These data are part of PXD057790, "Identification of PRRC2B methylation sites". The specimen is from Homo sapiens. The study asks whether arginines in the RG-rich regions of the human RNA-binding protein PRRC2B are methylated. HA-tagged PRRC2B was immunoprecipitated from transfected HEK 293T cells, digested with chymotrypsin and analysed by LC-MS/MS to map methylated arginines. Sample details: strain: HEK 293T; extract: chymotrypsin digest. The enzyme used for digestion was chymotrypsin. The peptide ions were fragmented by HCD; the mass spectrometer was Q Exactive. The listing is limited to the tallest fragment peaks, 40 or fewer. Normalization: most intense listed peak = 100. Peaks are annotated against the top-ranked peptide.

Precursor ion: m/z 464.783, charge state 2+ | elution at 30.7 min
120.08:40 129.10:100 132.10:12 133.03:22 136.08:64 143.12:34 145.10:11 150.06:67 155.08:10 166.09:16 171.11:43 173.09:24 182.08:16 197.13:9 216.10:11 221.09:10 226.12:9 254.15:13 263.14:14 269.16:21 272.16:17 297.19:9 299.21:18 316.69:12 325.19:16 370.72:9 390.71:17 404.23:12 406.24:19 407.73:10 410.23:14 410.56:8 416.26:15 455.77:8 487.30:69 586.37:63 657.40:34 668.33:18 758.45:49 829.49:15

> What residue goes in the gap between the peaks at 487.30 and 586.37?
A difference of 99.07 is observed; it matches valine (V), residue mass 99.07.

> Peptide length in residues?
Its length is 10 residues.

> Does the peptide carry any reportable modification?
Negative.

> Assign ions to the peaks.
487.30 [y5], 586.37 [y6], 758.45 [y8], 171.11 [b2], 143.12 [a2], 657.40 [y7], 173.09 [internal-AT], 406.24 [y9-H2O^2], 272.16 [b3], 325.19 [b4-H2O], 416.26 [y4], 829.49 [y9], 254.15 [b3-H2O], 132.10 [y1], 145.10 [internal-AT-CO], 155.08 [internal-AT-H2O], 370.72 [b8^2], 455.77 [p-H2O^2]

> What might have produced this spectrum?
1) VATAVAARGL (0.99)

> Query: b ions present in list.
b2, b3 and b8.

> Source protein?
ATP-dependent RNA helicase DDX3X (DDX3X, O00571), residues 496 to 505; it is shared, with other genes numbering 1.